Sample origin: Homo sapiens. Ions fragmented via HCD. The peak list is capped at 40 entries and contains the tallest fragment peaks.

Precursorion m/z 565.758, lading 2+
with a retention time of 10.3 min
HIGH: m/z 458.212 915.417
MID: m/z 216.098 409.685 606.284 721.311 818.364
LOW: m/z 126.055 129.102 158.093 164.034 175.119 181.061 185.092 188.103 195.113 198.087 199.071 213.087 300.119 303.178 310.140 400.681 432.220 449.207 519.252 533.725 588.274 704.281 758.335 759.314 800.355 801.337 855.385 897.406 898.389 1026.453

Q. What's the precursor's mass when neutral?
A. A neutral mass of 1129.501 Da follows from (m/z − 1.00728) × 2.

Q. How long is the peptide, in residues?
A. Number of residues: 11.

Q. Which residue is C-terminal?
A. It is arginine (R).

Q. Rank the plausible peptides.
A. SQPPN(+0.98)SSEAGR 99%

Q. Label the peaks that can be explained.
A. 158.093 -> y1-NH3, 175.119 -> y1, 185.092 -> internal PN(+0.98)-CO, 188.103 -> a2, 195.113 -> internal PP, 198.087 -> b2-H2O, 199.071 -> b2-NH3, 213.087 -> internal PN(+0.98), 216.098 -> b2, 300.119 -> internal PN(+0.98)S, 303.178 -> y3, 310.140 -> internal PPN(+0.98), 400.681 -> y8-H2O++, 409.685 -> y8++, 432.220 -> y4, 449.207 -> y9-H2O++, 458.212 -> y9++, 519.252 -> y5, 588.274 -> y6-H2O, 606.284 -> y6, 704.281 -> y7-NH3, 721.311 -> y7, 800.355 -> y8-H2O, 801.337 -> y8-NH3, 818.364 -> y8, 897.406 -> y9-H2O, 898.389 -> y9-NH3, 915.417 -> y9, 1026.453 -> y10-NH3

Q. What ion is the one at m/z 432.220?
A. m/z 432.220 is y4: the last 4 residues (EAGR), charge 1+.

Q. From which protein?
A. Ena/VASP-like protein (EVL, Q9UI08), residues 313 to 323.

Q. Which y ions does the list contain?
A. y1, y3, y4, y5, y6, y7, y8 and y9.

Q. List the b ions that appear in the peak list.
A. b2.